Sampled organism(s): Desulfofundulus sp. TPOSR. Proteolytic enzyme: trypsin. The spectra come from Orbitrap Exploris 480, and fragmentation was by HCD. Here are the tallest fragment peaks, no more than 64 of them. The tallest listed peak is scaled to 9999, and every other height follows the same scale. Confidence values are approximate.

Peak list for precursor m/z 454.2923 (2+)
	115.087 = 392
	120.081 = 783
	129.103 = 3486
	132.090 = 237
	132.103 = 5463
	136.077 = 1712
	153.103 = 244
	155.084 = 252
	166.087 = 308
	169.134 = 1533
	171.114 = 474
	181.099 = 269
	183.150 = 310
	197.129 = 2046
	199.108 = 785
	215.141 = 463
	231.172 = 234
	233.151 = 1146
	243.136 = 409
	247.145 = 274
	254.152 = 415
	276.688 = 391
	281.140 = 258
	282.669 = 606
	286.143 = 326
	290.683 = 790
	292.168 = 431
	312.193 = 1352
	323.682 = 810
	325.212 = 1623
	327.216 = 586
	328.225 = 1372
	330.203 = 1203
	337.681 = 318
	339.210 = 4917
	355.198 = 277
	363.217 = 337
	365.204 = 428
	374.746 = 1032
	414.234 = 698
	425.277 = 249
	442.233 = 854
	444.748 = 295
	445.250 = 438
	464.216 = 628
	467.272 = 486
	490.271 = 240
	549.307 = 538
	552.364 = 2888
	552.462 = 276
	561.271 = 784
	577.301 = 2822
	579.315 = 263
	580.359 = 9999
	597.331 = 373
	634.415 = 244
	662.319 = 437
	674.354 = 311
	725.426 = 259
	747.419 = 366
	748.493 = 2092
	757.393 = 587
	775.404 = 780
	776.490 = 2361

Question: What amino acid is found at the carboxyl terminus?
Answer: Leucine or isoleucine [L/I].

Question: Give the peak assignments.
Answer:
132.103,y1 +L
231.172,y2 +V
328.225,y3 +P
171.114,b2 +LG
327.216,b3 +R
580.359,b6 +PGV
290.683,b6^2
339.210,b7^2 +P
153.103,b2-H2O
330.203,b7-H2O^2
552.364,a6
155.084,int PG
169.134,int VP-CO
197.129,int VP
254.152,int PGV

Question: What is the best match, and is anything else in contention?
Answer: {"LGRPGVPVL": 0.95}